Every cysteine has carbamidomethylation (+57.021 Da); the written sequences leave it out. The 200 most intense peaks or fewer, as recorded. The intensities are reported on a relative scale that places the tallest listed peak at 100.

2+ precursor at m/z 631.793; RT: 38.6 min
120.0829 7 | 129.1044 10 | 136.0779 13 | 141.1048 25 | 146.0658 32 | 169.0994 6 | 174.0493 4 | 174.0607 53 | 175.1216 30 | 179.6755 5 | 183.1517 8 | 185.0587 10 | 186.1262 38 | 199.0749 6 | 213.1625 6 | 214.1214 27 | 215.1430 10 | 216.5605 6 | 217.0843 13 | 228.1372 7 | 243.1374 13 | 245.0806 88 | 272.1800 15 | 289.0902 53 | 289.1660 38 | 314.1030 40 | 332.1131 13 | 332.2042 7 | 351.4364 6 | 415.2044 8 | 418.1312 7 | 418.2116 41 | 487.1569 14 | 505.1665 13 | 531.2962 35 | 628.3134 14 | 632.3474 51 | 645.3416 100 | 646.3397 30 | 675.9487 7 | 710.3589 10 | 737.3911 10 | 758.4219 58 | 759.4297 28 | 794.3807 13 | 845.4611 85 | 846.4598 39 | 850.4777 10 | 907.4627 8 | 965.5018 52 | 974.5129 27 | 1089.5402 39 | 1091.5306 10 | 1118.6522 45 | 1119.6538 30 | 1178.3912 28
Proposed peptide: [Acetyl]-MDESLNLENR - 0.99
Calculated mass: 1261.5609 Da | Protein: Outer dynein arm-docking complex subunit 3 (ODAD3, A5D8V7) | Protein positions: 238-247 | Residues the ladder does not order: none
Identified fragments: 146.0658: a1; 174.0607: b1; 175.1216: y1; 199.0749: int ES-H2O; 215.1430: int LE-CO; 217.0843: int ES; 228.1372: int LN; 243.1374: int LE; 245.0806: int DE; 289.0902: b2; 289.1660: y2; 314.1030: int DES-H2O; 332.1131: int DES; 418.1312: b3; 418.2116: y3; 487.1569: b4-H2O; 505.1665: b4; 531.2962: y4; 628.3134: y5-NH3; 645.3416: y5; 646.3397: y5 iso1; 758.4219: y6; 759.4297: y6 iso1; 845.4611: y7; 846.4598: y7 iso1; 974.5129: y8; 1089.5402: y9

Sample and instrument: The analysed material came from Homo sapiens. For these spectra the fragmentation method was HCD.